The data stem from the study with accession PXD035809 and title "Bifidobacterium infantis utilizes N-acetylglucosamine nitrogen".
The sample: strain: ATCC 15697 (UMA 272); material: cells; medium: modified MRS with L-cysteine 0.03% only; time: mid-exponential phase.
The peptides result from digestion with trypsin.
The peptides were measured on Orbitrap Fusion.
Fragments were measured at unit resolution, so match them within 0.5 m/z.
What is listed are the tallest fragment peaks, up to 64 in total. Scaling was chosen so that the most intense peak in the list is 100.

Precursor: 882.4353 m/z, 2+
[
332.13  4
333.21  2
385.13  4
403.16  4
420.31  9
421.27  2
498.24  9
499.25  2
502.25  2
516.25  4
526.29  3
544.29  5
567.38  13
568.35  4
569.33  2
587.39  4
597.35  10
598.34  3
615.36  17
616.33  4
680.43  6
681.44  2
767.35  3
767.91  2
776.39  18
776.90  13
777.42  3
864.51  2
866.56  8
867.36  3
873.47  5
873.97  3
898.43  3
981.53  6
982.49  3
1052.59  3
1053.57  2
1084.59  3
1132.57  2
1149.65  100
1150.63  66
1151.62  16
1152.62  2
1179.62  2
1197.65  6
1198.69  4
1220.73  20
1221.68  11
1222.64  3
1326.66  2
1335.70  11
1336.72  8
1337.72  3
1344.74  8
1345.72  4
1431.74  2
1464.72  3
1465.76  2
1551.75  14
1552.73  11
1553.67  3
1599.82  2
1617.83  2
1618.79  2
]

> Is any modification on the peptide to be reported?
None to report.

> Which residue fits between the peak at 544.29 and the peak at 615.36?
Peak-to-peak difference 71.07; matches alanine (A), residue mass 71.04.

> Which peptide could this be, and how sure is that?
{"IVSEDAPADWLFSWK": "99%"}

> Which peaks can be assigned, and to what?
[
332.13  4 unknown
333.21  2 y2
385.13  4 unknown
403.16  4 unknown
420.31  9 y3
421.27  2 y3 isotope
498.24  9 unknown
499.25  2 unknown
502.25  2 unknown
516.25  4 a5
526.29  3 b5-H2O
544.29  5 b5
567.38  13 y4
568.35  4 y4 isotope
569.33  2 unknown
587.39  4 a6
597.35  10 b6-H2O
598.34  3 unknown
615.36  17 b6
616.33  4 b6 isotope
680.43  6 y5
681.44  2 y5 isotope
767.35  3 unknown
767.91  2 unknown
776.39  18 y13^2+
776.90  13 unknown
777.42  3 unknown
864.51  2 unknown
866.56  8 y6
867.36  3 y6 isotope
873.47  5 p-H2O^2+
873.97  3 unknown
898.43  3 b9
981.53  6 y7
982.49  3 y7 isotope
1052.59  3 y8
1053.57  2 y8 isotope
1084.59  3 b10
1132.57  2 y9-NH3
1149.65  100 y9
1150.63  66 y9 isotope
1151.62  16 unknown
1152.62  2 unknown
1179.62  2 b11-H2O
1197.65  6 b11
1198.69  4 b11 isotope
1220.73  20 y10
1221.68  11 y10 isotope
1222.64  3 unknown
1326.66  2 b12-H2O
1335.70  11 y11
1336.72  8 y11 isotope
1337.72  3 unknown
1344.74  8 b12
1345.72  4 b12 isotope
1431.74  2 b13
1464.72  3 y12
1465.76  2 y12 isotope
1551.75  14 y13
1552.73  11 y13 isotope
1553.67  3 unknown
1599.82  2 b14-H2O
1617.83  2 b14
1618.79  2 b14 isotope
]

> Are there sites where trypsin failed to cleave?
No, none.

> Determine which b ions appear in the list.
b5, b6, b9, b10, b11, b12, b13 and b14.